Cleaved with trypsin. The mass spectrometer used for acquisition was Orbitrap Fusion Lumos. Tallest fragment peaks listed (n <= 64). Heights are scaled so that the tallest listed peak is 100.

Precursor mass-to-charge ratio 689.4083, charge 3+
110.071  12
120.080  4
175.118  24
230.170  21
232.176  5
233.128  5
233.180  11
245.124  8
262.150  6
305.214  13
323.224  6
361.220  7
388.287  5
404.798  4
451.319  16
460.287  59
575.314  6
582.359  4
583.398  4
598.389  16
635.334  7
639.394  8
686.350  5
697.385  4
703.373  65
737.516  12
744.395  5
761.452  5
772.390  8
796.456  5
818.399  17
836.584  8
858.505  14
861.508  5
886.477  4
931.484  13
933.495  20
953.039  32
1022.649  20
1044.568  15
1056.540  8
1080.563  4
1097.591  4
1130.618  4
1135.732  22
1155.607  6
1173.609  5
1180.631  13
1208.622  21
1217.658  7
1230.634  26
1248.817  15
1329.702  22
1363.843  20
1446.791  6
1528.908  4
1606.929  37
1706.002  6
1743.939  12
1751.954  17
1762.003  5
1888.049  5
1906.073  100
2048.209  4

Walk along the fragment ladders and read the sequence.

Charge 3+ and m/z 689.4083 put the neutral mass of the precursor at 2065.203 Da.

Start at 19.018 (water plus a proton) and follow the y series from the C-terminus:
y1 175.118: +156.100 = R
y2 262.150: +87.032 = S
y3 361.220: +99.070 = V
y4 460.287: +99.067 = V
y5 575.314: +115.027 = D
y6 703.373: +128.059 = Q
y7 818.399: +115.026 = D
y8 931.484: +113.085 = L/I
y9 1044.568: +113.084 = L/I
y10 1173.609: +129.041 = E
y11 1230.634: +57.025 = G
y12 1329.702: +99.068 = V
Step from the last y ion to MH+: 736.51 = K(+304.21) with the terminal +304.21

The b series is read from the N-terminus and starts from a proton (1.007):
b1 737.516: +736.509 = K(+304.21) with the terminal +304.21
b2 836.584: +99.068 = V
b 1022.649: +186.065 = a gap that may be W, or A + D, or E + G (this step gives no order)
b 1135.732: +113.083 = L/I
b 1248.817: +113.085 = L/I
b 1363.843: +115.026 = D
b 1606.929: +243.086 = a gap that may be D + Q, or E + N, or G + W (this step gives no order)
b 1706.002: +99.073 = V
How far from the last b ion to MH+ minus water? 342.20 = a gap that may be R + W (this step gives no order)

The peptide [TMTpro]-K[TMTpro]VGELLDQDVVSR is the match, with a theoretical mass of 2065.203 Da. Caveat: nothing in these steps tells L from I.

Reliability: almost certain
Peaks accounted for: 175.12: y1, 245.12: y2-NH3, 262.15: y2, 305.21: cleaved tag, 361.22: y3, 460.29: y4, 575.31: y5, 686.35: y6-NH3, 703.37: y6, 737.52: b1, 818.40: y7, 836.58: b2, 931.48: y8, 1022.65: b4, 1044.57: y9, 1135.73: b5, 1155.61: y10-H2O, 1173.61: y10, 1230.63: y11, 1248.82: b6, 1329.70: y12, 1363.84: b7, 1606.93: b9, 1706.00: b10